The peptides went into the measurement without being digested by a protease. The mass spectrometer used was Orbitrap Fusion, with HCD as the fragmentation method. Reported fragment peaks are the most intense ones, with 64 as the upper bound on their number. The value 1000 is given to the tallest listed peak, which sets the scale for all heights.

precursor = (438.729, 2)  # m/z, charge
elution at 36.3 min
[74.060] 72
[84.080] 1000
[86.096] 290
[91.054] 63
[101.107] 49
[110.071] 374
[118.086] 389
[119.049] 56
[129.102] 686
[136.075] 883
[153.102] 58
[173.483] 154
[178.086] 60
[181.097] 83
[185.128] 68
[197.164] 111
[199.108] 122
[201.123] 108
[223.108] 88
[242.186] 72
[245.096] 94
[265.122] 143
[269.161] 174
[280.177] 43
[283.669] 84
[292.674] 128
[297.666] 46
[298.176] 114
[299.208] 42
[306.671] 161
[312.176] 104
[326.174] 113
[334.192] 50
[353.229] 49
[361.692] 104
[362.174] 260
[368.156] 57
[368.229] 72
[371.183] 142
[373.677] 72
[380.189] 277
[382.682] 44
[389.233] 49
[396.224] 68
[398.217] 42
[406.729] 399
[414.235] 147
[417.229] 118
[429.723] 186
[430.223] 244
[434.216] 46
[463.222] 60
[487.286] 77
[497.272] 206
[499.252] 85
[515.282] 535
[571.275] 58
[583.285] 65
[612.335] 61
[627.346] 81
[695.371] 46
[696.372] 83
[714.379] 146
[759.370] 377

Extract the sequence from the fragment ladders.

Charge 2+ and m/z 438.729 put the neutral mass of the precursor at 875.443 Da.

y series, reading in from the C-terminus, initial value water plus a proton (19.018):
y1 118.086: +99.068 = V
y2 265.122: +147.036 = M(+15.99)
y3 362.174: +97.052 = P
y4 463.222: +101.048 = T
From the last y ion to the intact peptide (MH+): 413.23 = an open gap

b fragments, read from the N-terminus, starting with one proton (1.007):
b2 242.186: +241.179 = perhaps K + L/I (order unknown)
b3 299.208: +57.022 = G
b4 414.235: +115.027 = D
b5 515.282: +101.047 = T
b6 612.335: +97.053 = P
b7 759.370: +147.035 = M(+15.99)
Step from the final b ion to the whole peptide (MH+ - H2O): 99.07 = V

Putting the steps together: [gap 241.179]GDTPM(+15.99)V. This is not a full sequence.

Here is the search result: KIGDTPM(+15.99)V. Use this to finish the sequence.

241.179 = KI (calculated 241.179)
Whole peptide: calculated 875.442 Da, measured 875.443.

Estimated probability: 99%
Fragment assignments:
ion	m/z
Imm-K-NH3	84.080
b5	515.282
parent-CH4SO^2	406.729
y1	118.086
b7	759.370
Imm-L/I	86.096
b7^2	380.189
y3	362.174
b5-H2O	497.272
parent-H2O^2	429.723
b6^2	306.671
b4	414.235
y2	265.122
b7-H2O^2	371.183
b4-NH3^2	199.108
y3-CH4SO	298.176
y2-CH4SO	201.123
a5	487.286
b2	242.186
Imm-T	74.060
b4-H2O	396.224
b6	612.335
y4	463.222
y6-CH4SO	571.275
a1	101.107
b6-H2O^2	297.666
b7-CH4SO	695.371
b3	299.208